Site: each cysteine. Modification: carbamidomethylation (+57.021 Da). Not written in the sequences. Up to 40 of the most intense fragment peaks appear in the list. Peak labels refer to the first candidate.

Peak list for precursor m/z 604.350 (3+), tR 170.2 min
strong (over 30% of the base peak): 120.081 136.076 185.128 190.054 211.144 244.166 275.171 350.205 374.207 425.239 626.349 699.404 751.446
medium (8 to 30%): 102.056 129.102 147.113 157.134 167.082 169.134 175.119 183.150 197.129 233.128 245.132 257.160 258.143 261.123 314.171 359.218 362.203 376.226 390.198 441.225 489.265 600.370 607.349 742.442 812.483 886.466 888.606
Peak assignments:
147.113,y1 +K
275.171,y2 +Q
390.198,y3 +N[+0.9840]
489.265,y4 +V
699.404,y6 +PL
350.205,y6++
812.483,y7 +L
185.128,b2 +IA
314.171,b3 +E
626.349,b7
886.466,b9 +PY
129.102,y1-H2O
257.160,y2-H2O
258.143,y2-NH3
157.134,a2
169.134,internal-VP-CO
183.150,internal-LP-CO
197.129,internal-VP
211.144,internal-LP
233.128,internal-PY-CO
261.123,internal-PY
374.207,internal-PYL
425.239,internal-PLVN[+0.9840]
102.056,immonium E
136.076,immonium Y
Best candidate: IAEVGGVPYLLPLVN[+0.9840]QK
Confidence: very strong
Also possible: none
PTMs: deamidation on N15 | Calculated mass: 1810.0240 Da | Backbone bonds with an ion: 10 of 16 | Protein: Ester hydrolase C11orf54 (C11orf54, Q9H0W9) | Position in protein: 59-75 | Protein's organism: Homo sapiens | Measured neutral mass: 1810.028 Da

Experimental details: In terms of species, the sample is from Homo sapiens. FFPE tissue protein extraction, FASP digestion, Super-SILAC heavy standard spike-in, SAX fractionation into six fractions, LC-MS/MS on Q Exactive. Conditions of this sample: material: prostate tissue, formalin-fixed paraffin-embedded; method: Super-SILAC spike-in standard, SAX fractionation, Q Exactive; extract: whole cell protein extract, FASP digest. The protein sample was treated with trypsin for digestion. Fragmentation | HCD.